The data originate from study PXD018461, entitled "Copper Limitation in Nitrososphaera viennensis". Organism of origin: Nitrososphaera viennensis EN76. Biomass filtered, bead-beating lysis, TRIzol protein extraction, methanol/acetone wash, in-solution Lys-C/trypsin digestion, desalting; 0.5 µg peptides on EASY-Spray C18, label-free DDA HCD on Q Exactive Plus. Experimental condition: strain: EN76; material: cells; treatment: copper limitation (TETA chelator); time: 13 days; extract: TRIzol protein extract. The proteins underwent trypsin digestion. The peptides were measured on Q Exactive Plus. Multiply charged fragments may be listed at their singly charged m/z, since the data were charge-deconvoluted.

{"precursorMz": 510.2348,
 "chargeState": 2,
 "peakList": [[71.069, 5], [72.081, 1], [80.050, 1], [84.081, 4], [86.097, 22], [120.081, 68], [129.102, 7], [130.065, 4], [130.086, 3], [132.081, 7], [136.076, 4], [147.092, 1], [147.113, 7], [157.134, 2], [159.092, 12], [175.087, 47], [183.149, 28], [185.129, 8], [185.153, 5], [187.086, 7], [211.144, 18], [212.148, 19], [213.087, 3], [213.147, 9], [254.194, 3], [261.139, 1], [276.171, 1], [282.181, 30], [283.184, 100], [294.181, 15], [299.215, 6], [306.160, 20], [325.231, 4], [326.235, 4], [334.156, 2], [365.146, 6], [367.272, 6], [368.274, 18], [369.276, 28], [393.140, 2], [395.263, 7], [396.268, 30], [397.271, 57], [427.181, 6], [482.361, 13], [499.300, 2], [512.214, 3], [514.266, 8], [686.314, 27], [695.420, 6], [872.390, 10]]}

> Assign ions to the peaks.
147.113 = y1 +K | 294.181 = y2 +F | 514.266 = y4 +GY | 686.314 = y6 +GD | 872.390 = y7 +W | 334.156 = b2 +FW | 129.102 = y1-H2O | 130.086 = y1-NH3 | 276.171 = y2-H2O | 306.160 = a2 | 393.140 = internal-GDGY | 84.081 = K-NH3 immonium | 120.081 = F immonium | 136.076 = Y immonium | 159.092 = W immonium

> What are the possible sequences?
FWGDGYFK
Confidence: 99%

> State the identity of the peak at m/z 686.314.
At m/z 686.314: y6, corresponding to the last 6 residues (GDGYFK), charge 1+.

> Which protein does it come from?
Luciferase-like monooxygenase family protein (NVIE_015060, A0A060HKE5), residues 334 to 341.

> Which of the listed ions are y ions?
y1, y2, y4, y6 and y7.